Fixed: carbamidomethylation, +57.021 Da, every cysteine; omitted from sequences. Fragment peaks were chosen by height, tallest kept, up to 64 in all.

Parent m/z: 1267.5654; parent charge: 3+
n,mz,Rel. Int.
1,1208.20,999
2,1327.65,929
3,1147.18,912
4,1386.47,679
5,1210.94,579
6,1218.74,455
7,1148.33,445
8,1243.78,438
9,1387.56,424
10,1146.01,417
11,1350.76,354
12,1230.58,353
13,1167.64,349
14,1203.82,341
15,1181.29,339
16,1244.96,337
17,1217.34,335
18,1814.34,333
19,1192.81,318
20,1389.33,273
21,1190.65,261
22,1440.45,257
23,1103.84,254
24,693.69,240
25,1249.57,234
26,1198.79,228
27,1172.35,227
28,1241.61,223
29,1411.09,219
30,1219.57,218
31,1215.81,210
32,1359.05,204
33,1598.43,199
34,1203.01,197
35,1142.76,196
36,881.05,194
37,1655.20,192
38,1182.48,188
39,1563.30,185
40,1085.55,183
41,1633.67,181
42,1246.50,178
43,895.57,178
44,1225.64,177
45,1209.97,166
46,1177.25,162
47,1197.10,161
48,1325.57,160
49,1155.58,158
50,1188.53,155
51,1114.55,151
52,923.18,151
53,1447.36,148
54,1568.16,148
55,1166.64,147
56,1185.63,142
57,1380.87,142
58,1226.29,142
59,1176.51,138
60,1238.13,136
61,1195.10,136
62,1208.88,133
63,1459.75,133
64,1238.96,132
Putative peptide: DASSYLM[Oxidation]MEHVSGALSDLSFGEAPAAPQPSMSSEER
ID confidence: 35%
Other possibilities: DASSYLMM[Oxidation]EHVSGALSDLSFGEAPAAPQPSMSSEER (25%)
Precursor neutral mass: 3799.674 Da
What each peak is, taking the likeliest candidate: 1147.18: y10, 1386.47: y13, 693.69: y13++, 1217.34: y24++, 1176.51: y33+++, 1181.29: b10, 1172.35: b22++, 1208.20: b23++, 1327.65: b26++, 1440.45: b28++ or y14-NH3, 1148.33: y10 13C, 1182.48: b10 13C, 1387.56: y13 13C

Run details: The digestion used trypsin. MS2 fragmentation method: CID. Low-resolution MS/MS; allow 0.5 m/z on fragment masses.